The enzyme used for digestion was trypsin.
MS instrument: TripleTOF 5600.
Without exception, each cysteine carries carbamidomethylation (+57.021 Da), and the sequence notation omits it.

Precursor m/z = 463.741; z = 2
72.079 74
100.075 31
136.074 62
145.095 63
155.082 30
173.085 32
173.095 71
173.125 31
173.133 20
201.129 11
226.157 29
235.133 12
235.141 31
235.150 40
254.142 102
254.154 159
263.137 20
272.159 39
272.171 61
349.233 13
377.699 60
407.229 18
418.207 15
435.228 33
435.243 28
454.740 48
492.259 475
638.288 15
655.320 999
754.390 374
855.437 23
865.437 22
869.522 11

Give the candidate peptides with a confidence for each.
ATVYGYPR
P(correct): 99%

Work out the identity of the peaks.
72.079 is imm(V), 136.074 is imm(Y), 145.095 is a2, 155.082 is b2-H2O, 173.095 is b2, 254.154 is b3-H2O, 272.159 is b3, 272.171 is y2, 377.699 is y6++, 407.229 is a4, 418.207 is y3-NH3, 435.228 is b4, 454.740 is precursor-H2O++, 492.259 is y4, 638.288 is y5-NH3, 655.320 is b6, 754.390 is y6, 855.437 is y7

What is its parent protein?
5-methyltetrahydropteroyltriglutamate--homocysteine methyltransferase (metE, A0ABN8VG45), residues 12 to 19.

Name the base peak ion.
m/z 655.320 is assigned as b6, that is, the first 6 residues (ATVYGY), charge 1+.

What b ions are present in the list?
b2, b3, b4 and b6.

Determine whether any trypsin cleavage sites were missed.
No, none.